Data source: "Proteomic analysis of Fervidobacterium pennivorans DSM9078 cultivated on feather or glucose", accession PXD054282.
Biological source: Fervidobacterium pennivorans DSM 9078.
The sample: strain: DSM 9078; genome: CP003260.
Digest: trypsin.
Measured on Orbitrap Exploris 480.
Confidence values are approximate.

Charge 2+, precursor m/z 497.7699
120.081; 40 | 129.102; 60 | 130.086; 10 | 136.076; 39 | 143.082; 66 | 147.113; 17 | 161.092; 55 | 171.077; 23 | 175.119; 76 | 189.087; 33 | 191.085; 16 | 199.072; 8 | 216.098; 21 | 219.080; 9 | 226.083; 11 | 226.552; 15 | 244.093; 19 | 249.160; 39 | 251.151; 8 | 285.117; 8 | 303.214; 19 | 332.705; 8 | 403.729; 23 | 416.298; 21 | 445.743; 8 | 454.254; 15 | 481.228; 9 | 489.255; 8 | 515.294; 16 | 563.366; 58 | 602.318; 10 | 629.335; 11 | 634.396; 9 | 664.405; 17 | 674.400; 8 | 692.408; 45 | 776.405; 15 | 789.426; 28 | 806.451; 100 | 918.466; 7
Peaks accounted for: y1+ (175.119); y2+ (303.214); y3+ (416.298); y4+ (563.366); y5+ (692.408); y6+ (806.451); y6++ (403.729); y7++ (454.254); b2+ (189.087); y5-H2O+ (674.400); y6-NH3+ (789.426); y7-NH3++ (445.743); b2-H2O+ (171.077); b3-H2O+ (285.117); a2+ (161.092); precursor-NH3++ (489.255); TN internal (216.098); NE-H2O internal (226.083); NE internal (244.093); immonium F (120.081)
Candidate peptides:
- STNEFLKR (99%)
Modified residues: none
Formula: C43H71N13O14
Precursor mass error: +0.9 ppm
Share of listed intensity explained: 62%
From protein: BirA, biotin-(Acetyl-CoA-carboxylase) ligase (Ferpe_1645, H9UDW0)
Position in protein: 14-21
Organism: Fervidobacterium pennivorans
Peptide ends: one end was not made by the enzyme
Stretches of unproven order: none